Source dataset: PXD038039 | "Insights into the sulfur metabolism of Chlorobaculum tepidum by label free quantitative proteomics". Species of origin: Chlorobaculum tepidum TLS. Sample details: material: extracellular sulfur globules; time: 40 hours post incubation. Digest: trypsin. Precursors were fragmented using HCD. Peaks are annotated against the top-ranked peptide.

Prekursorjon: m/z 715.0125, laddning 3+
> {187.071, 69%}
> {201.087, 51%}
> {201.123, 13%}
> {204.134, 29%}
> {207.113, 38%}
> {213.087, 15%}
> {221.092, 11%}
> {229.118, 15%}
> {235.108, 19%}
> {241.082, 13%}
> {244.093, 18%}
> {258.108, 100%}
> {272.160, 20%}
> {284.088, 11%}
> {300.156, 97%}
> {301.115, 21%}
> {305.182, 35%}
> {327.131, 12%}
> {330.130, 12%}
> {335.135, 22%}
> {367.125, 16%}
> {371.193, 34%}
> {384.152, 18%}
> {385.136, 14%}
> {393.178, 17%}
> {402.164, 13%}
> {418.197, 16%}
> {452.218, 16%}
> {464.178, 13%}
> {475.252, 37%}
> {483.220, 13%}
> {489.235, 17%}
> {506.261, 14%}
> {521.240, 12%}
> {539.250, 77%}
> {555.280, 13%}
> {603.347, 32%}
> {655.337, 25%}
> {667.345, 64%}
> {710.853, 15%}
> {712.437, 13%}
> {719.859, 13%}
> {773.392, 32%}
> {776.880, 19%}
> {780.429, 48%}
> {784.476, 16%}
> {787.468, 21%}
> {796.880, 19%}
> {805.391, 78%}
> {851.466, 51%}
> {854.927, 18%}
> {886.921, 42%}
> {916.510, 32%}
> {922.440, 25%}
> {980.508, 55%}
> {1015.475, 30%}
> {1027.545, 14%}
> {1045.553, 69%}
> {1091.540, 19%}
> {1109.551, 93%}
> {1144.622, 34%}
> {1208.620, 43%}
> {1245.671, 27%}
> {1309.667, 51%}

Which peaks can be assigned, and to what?
ion	m/z
y2 +GK	204.134
y3 +T	305.182
y4 +M(ox)	452.218
y5 +S	539.250
y6 +K	667.345
y7 +L	780.429
y8 +A	851.466
y9 +E	980.508
y10 +E	1109.551
y10 2+	555.280
y11 +V	1208.620
y12 +T	1309.667
y12 2+	655.337
y13 2+ +E	719.859
y14 2+ +N	776.880
y15 2+ +G	805.391
y16 2+ +Y	886.921
y17 2+ +A	922.440
y19 2+ +GE	1015.475
b3 +LGE	300.156
b4 +A	371.193
y5-CH4SO	475.252
y5-H2O	521.240
y6-CH4SO	603.347
y8-CH4SO	787.468
y9-CH4SO	916.510
y10-CH4SO	1045.553
y10-H2O	1091.540
y11-CH4SO	1144.622
y12-CH4SO	1245.671
y13-H2O 2+	710.853
y15-CH4SO 2+	773.392
y15-NH3 2+	796.880
y16-CH4SO 2+	854.927
a3	272.160
GE internal	187.071
EA internal	201.087
TV internal	201.123
AY-CO internal	207.113
YG internal	221.092
VE internal	229.118
AY internal	235.108
NE internal	244.093
GEA internal	258.108
GNE internal	301.115
EEA internal	330.130
YGN internal	335.135
GNET internal	402.164
YGNE internal	464.178

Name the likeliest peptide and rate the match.
- LGEAYGNETVEEALKSM(ox)TGK 0.99

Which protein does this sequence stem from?
Elongation factor Ts (tsf, Q8KBK7), residues 118 to 137.